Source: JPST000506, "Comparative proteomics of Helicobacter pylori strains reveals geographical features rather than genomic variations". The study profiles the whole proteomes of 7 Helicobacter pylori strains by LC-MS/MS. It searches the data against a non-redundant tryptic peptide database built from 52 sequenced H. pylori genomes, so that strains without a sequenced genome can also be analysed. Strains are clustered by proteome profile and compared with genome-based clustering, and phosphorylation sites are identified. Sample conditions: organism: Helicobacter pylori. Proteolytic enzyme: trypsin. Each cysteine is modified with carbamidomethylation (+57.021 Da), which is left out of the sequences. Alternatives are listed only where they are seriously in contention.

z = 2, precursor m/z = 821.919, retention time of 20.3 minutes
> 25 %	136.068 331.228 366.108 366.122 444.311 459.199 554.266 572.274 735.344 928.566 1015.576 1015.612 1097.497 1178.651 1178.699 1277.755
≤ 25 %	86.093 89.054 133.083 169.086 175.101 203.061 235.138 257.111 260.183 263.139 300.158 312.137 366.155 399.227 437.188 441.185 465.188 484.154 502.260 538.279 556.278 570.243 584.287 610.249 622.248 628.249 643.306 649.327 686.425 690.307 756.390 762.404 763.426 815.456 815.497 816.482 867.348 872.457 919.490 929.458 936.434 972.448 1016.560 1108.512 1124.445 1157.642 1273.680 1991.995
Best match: SDYVYSIEELIALK
Assignment confidence: very strong, 99%
Modifications: none; Elemental formula: C76H119N15O25; Calculated mass: 1641.8502 Da; Intensity explained: 32%; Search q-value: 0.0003; Observed mass: 1641.823 Da
Annotation: 331.228 is y3 +ALK; 444.311 is y4 +I; 686.425 is y6 +EL; 815.497 is y7 +E; 928.566 is y8 +I; 1015.612 is y9 +S; 1178.651 is y10 +Y; 1277.755 is y11 +V; 203.061 is b2 +SD; 366.122 is b3 +Y; 465.188 is b4 +V; 628.249 is b5 +Y; 610.249 is b5-H2O; 86.093 is imm(L/I)